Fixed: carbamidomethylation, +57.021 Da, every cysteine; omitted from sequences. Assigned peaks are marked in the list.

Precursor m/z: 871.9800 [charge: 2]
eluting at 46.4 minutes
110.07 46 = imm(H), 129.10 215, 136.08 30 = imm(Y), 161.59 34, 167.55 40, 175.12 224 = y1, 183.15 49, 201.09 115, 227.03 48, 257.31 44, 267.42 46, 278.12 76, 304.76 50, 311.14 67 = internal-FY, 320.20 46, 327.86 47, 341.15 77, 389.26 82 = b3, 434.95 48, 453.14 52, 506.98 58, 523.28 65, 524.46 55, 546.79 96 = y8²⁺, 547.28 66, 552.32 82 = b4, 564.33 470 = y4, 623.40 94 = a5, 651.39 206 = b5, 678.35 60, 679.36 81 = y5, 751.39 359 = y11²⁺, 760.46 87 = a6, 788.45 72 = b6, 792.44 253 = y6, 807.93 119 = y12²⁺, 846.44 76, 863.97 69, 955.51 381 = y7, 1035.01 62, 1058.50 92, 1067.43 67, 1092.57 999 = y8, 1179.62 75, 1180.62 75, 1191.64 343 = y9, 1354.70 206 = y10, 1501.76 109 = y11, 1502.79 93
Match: KLFYVHYIDFNKR [near certain]
Modifications: none
Calculated monoisotopic mass: 1741.9304 Da
Error: +8.6 ppm
Explained intensity: 70%
Organism: Homo sapiens
Measured neutral mass: 1741.945 Da
Residues whose order the peaks leave open: F10-K12

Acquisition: The specimen is from Homo sapiens. Peptides were produced with trypsin as the protease. Peptides were fragmented with HCD.